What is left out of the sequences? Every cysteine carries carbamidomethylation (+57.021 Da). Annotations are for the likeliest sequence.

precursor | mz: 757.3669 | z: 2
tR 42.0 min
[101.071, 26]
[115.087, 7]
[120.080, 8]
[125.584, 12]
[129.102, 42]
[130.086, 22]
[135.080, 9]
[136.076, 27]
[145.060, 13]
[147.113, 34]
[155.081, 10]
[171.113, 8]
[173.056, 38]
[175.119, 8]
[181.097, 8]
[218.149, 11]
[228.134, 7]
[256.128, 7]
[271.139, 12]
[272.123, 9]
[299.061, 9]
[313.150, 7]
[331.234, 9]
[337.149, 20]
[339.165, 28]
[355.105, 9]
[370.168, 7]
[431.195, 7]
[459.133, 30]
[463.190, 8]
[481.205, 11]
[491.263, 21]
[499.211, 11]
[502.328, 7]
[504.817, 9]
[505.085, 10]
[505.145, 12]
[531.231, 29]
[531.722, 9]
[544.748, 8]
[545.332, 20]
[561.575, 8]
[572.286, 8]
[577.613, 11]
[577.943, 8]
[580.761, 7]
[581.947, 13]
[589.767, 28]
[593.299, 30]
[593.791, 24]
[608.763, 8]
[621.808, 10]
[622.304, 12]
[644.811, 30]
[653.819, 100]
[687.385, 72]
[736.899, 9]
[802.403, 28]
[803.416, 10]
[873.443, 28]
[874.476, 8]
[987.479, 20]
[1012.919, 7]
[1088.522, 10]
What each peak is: {"y1": 147.113, "y2": 218.149, "y3": 331.234, "y4": 491.263, "y6": 687.385, "y7": 802.403, "y8": 873.443, "y9": 987.479, "y10": 1088.522, "y11++": 593.299, "y12++": 621.808, "b1": 173.056, "b2": 272.123, "y1-H2O": 129.102, "y1-NH3": 130.086, "a1": 145.060, "GPT internal": 256.128, "PTN internal": 313.150, "GPTN internal": 370.168, "PTNAD internal": 499.211, "y12++ iso1": 622.304}
Shortlist:
* (+43.01)-EVGPTNADPVCLAK (90%)
Chemical formula: C63H104N18O23S
Theoretical neutral mass: 1512.7242 Da
Precursor mass error: -3.3 ppm
Matched intensity: 41%
Protein match: Ceruloplasmin (CP, P00450)

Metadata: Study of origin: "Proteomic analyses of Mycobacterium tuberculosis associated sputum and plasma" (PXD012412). Organisms in this study: Mycobacterium tuberculosis and Homo sapiens. Proteomic survey of sputum and blood plasma from people with active tuberculosis, latent tuberculosis and healthy individuals, aiming to find biomarkers that distinguish infection outcomes. Digestion: trypsin. Run on Q Exactive, fragmented with HCD.